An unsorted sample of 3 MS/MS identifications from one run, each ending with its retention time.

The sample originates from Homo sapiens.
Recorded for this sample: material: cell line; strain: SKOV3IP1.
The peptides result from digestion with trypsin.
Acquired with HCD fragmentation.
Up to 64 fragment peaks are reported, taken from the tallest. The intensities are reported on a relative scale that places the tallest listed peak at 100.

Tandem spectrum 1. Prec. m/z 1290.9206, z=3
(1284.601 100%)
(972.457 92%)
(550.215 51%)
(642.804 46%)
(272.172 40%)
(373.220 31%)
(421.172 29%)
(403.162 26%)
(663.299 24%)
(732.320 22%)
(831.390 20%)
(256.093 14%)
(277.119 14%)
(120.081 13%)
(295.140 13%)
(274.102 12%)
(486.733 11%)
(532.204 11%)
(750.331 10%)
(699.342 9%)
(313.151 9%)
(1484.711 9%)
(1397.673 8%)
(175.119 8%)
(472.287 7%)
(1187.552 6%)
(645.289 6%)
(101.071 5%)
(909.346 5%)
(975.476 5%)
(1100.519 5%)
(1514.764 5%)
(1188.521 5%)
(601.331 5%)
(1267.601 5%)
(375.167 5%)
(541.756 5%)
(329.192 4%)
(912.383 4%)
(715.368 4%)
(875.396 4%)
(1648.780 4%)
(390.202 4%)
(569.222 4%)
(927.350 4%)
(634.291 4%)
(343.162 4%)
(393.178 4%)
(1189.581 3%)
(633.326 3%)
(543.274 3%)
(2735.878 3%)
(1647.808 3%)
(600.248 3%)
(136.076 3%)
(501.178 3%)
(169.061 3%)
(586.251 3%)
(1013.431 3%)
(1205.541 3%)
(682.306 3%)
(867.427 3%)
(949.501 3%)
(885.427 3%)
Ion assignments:
175.119: y1 +R
272.172: y2 +P
373.220: y3 +T
472.287: y4 +V
601.331: y5 +E
715.368: y6 +N
875.396: y7 +C[Carbamidomethyl]
972.457: y8 +P
486.733: y8²⁺
1100.519: y9 +Q
1187.552: y10 +S
1284.601: y11 +P
642.804: y11²⁺
1397.673: y12 +L
699.342: y12²⁺
1484.711: y13 +S
274.102: b3 +[Acetyl]-SGS
421.172: b4 +F
550.215: b5 +E
663.299: b6 +L
750.331: b7 +S
541.756: y9-H2O²⁺
634.291: y11-NH3²⁺
169.061: b2-H2O
256.093: b3-H2O
403.162: b4-H2O
532.204: b5-H2O
645.289: b6-H2O
732.320: b7-H2O
831.390: b8-H2O
393.178: a4
277.119: internal FE
295.140: internal PSQ-H2O
313.151: internal PSQ
343.162: internal VQD
390.202: internal FEL
501.178: internal PC[Carbamidomethyl]NE
600.248: internal PC[Carbamidomethyl]NEV
101.071: imm. Q
120.081: imm. F
136.076: imm. Y
Peptide candidates:
1. [Acetyl]-SGSFELSVQDLNDLLSDGSGC[Carbamidomethyl]YSLPSQPC[Carbamidomethyl]NEVTPR - almost certain, 99%
Elution time: 244.9 minutes

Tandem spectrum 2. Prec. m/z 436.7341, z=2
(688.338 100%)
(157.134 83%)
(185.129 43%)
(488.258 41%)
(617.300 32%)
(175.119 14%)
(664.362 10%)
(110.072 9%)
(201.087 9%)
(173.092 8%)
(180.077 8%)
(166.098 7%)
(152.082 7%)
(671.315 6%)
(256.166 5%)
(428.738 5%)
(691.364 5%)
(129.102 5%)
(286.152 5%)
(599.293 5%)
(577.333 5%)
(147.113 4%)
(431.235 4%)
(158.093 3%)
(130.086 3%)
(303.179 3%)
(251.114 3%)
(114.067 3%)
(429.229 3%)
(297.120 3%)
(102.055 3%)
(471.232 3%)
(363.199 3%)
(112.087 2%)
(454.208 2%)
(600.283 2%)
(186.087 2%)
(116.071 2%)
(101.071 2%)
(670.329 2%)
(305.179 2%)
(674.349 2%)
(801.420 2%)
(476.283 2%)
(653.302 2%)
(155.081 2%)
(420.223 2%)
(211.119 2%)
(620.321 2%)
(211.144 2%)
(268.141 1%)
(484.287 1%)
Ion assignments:
175.119: y1 +R
303.179: y2 +Q
431.235: y3 +Q
488.258: y4 +G
617.300: y5 +E
688.338: y6 +A
801.420: y7 +L
185.129: b2 +AL
256.166: b3 +A
158.093: y1-NH3
286.152: y2-NH3
471.232: y4-NH3
599.293: y5-H2O
670.329: y6-H2O
671.315: y6-NH3
157.134: a2
173.092: internal AE-CO
186.087: internal GQ
201.087: internal AE
101.071: imm. Q
102.055: imm. E
112.087: imm. R-NH3
Peptide candidates:
1. ALAEGQQR - almost certain, 99%
Elution time: 19.3 minutes

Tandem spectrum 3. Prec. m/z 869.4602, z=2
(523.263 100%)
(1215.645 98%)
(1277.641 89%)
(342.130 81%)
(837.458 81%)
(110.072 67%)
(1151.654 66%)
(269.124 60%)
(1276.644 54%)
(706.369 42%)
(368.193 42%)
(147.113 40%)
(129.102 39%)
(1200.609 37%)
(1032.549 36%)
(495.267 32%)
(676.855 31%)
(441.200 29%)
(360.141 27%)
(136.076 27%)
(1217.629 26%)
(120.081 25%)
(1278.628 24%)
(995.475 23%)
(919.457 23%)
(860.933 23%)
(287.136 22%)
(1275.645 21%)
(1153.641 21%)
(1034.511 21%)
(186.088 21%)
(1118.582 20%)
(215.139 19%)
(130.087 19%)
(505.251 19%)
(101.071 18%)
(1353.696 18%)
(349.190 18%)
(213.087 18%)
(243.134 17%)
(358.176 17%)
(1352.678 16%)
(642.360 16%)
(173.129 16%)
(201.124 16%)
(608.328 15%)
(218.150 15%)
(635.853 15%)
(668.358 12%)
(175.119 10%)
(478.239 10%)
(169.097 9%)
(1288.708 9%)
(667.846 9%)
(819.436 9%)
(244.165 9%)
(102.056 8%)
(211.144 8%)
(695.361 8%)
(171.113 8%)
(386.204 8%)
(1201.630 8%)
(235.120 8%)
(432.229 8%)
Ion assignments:
147.113: y1 +K
218.150: y2 +A
349.190: y3 +M
706.369: y6 +PLM[Oxidation]
819.436: y7 +L
1118.582: y10 +GLE
1215.645: y11 +P
608.328: y11²⁺
676.855: y12²⁺ +H
186.088: b2 +NA
287.136: b3 +T
386.204: b4 +V
523.263: b5 +H
919.457: b9
1032.549: b10 +L
695.361: b13²⁺ +PLM[Oxidation]
129.102: y1-H2O
130.087: y1-NH3
201.124: y2-NH3
432.229: y4-CH4SO
1151.654: y11-CH4SO
1288.708: y12-CH4SO
667.846: y12-H2O²⁺
269.124: b3-H2O
368.193: b4-H2O
505.251: b5-H2O
495.267: a5
837.458: parent-CH4SO²⁺
860.933: parent-NH3²⁺
171.113: internal GL
211.144: internal LP
215.139: internal LE-CO
235.120: internal HP
243.134: internal LE
102.056: imm. E
110.072: imm. H
Peptide candidates:
1. NATVHPGLELPLM[Oxidation]MAK - almost certain, 98%
Elution time: 170.8 minutes